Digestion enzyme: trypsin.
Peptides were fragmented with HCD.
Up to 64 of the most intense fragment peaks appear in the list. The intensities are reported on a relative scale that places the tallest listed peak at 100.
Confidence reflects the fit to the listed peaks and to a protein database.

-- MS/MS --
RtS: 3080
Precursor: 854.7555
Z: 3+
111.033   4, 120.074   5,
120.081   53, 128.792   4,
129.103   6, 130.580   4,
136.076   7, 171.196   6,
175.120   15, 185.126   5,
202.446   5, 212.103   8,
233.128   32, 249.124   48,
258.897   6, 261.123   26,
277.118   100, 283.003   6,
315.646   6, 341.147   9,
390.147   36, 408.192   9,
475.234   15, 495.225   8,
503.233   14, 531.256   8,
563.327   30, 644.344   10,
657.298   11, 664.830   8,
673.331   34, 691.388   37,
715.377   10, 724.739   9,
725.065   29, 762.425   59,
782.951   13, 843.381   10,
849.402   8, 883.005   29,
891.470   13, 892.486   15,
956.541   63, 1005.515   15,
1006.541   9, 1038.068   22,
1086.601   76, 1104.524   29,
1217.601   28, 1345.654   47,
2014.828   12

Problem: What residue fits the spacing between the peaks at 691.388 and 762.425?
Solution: With a residue mass of 71.037, alanine (A) matches the gap of 71.037.

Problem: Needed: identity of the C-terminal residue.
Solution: That is arginine (R).

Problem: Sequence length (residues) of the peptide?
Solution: 21 residues long.

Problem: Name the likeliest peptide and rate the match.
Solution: [-17.0265]-QMFLATWKDIPNENEAQFQIR
Confidence in the match: 0.99

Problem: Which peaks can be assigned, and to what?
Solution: {"imm F": 120.081, "y(1)": 175.120, "int(PN)": 212.103, "int(PNE)": 341.147, "b(3)": 390.147, "int(AQFQ)": 475.234, "b(4)": 503.233, "int(TWKD)": 531.256, "y(4)": 563.327, "b(6)-H2O": 657.298, "y(11)(2+)": 673.331, "y(5)": 691.388, "y(6)": 762.425, "b(7)-H2O": 843.381, "y(7)": 891.470, "y(8)": 1005.515, "b(9)": 1104.524, "b(10)": 1217.601, "y(11)": 1345.654}

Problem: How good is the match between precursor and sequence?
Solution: The theoretical m/z is 854.7530, which gives an error of +2.9 ppm.

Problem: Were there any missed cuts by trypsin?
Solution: Uncut after K8; total 1.